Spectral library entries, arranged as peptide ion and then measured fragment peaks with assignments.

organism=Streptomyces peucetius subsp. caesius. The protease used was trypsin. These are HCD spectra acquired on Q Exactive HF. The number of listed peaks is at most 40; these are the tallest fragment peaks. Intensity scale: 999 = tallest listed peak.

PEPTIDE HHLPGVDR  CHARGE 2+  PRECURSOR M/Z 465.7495
70.066	186	immonium P
72.081	189	immonium V
84.081	119	?
86.097	122	immonium L/I
101.071	84	?
102.055	54	?
110.072	824	immonium H
129.103	270	?
141.103	89	?
143.118	112	?
158.092	56	y1-17
171.076	77	?
175.119	544	y1
183.113	64	?
201.124	81	?
202.109	87	?
217.082	100	?
223.156	327	int. HL-28
225.727	61	?
247.130	114	a2
251.151	306	int. HL
258.099	347	?
272.682	57	?
275.125	561	b2
303.177	110	?
358.706	202	?
370.199	485	b3-18
397.218	137	y7^2
416.211	54	?
416.273	137	?
419.238	58	?
526.261	58	y5-17
536.291	65	?
543.289	999	y5
544.281	161	?
544.370	59	?
569.806	184	?
656.370	395	y6
716.411	67	?
793.429	111	y7
P(correct): 0.90
Runners-up: HHLPDGVR [0.10]

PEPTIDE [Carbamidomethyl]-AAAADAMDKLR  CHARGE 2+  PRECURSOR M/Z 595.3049
84.045	99	?
84.081	188	immonium K-17
86.097	382	immonium L/I
101.071	751	a1
102.055	82	?
110.072	387	?
112.087	77	immonium R-17
115.087	90	int. AA-28
120.081	174	?
129.102	355	?
130.086	98	?
136.076	128	?
141.103	116	?
143.082	81	int. AA
147.113	123	?
157.134	111	?
158.092	74	y1-17
169.098	85	?
172.108	999	a2
175.119	549	y1
186.087	95	?
200.103	696	b2
226.118	78	?
240.135	91	?
271.140	152	b3
272.173	78	?
288.204	126	y2
301.520	125	?
321.156	93	?
416.298	294	y3
495.752	87	y9^2
577.304	109	?
662.365	113	y5
675.328	75	?
684.370	103	?
733.404	323	y6
848.431	283	y7
919.467	250	y8
990.501	536	y9
1061.540	151	y10
P(correct): 0.85

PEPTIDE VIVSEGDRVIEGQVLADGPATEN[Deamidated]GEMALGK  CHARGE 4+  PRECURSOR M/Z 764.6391
213.160	999	b2
252.135	180	?
286.140	232	?
297.120	155	int. EGQ-18
312.228	133	b3
315.131	181	int. EGQ
317.218	346	y3
388.257	308	y4
504.178	120	?
519.296	246	y5
585.793	180	?
609.788	133	y12^2
636.348	174	?
690.412	121	?
691.862	165	b13^2
692.375	132	?
705.362	375	y7
741.403	202	b14^2
746.404	138	?
761.433	121	?
766.390	311	?
820.387	882	y8
832.490	124	?
855.428	126	?
856.450	271	b8
886.421	111	y26^3
889.439	176	?
931.396	194	?
949.430	455	y9
955.516	231	b9
985.497	134	?
1050.473	386	y10
1068.604	362	b10
1071.515	174	?
1121.519	148	y11
1170.574	331	?
1197.642	196	b11
1218.573	125	y12
1269.652	159	?
1382.728	330	b13
P(correct): 0.99

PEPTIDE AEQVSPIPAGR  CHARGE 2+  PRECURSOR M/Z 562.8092
84.045	284	immonium E-18
84.081	612	?
86.097	483	immonium L/I
101.072	635	immonium Q
102.056	124	immonium E
110.072	282	?
112.087	174	immonium R-17
115.087	126	?
120.081	223	?
129.103	785	?
130.066	151	?
130.087	264	?
136.076	518	?
141.102	170	?
147.113	234	?
158.093	166	y1-17
159.077	137	?
169.098	123	?
173.093	242	a2
175.119	721	y1
183.113	142	?
200.140	435	?
201.087	281	b2
204.135	538	?
248.141	208	?
260.106	406	?
268.166	173	?
272.173	293	?
288.203	147	?
303.204	624	?
329.146	420	b3
359.683	121	?
400.231	423	y4
463.236	231	?
510.234	999	?
517.276	140	?
610.368	681	y6
697.401	721	y7
796.468	333	y8
850.384	137	?
P(correct): 0.99